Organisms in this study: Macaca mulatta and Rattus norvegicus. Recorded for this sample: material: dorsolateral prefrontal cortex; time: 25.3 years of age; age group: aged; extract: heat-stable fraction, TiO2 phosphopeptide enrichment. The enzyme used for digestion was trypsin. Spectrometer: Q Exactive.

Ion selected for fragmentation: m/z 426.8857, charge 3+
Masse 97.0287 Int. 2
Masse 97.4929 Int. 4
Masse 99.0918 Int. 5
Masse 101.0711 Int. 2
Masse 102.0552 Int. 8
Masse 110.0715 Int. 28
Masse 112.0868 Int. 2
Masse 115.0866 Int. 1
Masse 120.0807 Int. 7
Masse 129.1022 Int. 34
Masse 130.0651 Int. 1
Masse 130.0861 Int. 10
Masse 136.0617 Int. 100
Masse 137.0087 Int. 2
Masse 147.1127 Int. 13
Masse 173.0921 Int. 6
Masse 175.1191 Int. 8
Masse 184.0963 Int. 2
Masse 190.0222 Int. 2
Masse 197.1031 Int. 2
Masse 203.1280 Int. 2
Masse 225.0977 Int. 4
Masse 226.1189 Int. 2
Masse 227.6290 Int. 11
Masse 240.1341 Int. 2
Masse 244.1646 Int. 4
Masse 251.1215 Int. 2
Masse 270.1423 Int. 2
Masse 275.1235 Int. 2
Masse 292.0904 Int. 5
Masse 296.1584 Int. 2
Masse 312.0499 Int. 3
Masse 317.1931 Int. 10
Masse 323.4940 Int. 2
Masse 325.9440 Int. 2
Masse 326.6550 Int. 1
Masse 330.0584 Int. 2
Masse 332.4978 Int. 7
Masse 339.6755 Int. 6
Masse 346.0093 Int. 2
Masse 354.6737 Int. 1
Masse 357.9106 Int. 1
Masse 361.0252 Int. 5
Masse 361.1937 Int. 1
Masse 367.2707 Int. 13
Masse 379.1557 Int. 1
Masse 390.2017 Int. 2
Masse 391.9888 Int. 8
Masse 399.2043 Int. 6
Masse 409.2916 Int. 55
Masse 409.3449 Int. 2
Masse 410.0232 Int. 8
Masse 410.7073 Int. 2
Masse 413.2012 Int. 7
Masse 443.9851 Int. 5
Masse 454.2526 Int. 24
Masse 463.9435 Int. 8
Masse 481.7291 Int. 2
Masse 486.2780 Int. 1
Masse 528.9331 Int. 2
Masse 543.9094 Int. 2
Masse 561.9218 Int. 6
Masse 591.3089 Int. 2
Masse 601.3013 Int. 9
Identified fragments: 175.1191: y1 +R, 317.1931: y3 +AA, 454.2526: y4 +H, 227.6290: y4 2+, 591.3089: y5 +H, 296.1584: y5 2+, 339.6755: y6 2+ +S, 486.2780: b5, 601.3013: b6 +D, 413.2012: b8 2+ +SH, 481.7291: b9 2+ +H, 197.1031: b2-NH3, 110.0715: immonium H, 112.0868: immonium R-NH3
Hits:
- RGSGKDSHHAAR (firm, 99%)
Molecular formula: C50H83N23O17
Monoisotopic mass: 1277.6337 Da
Error: +1.2 ppm
Measured neutral mass: 1277.635 Da
Residues the ladder does not order: R1-K5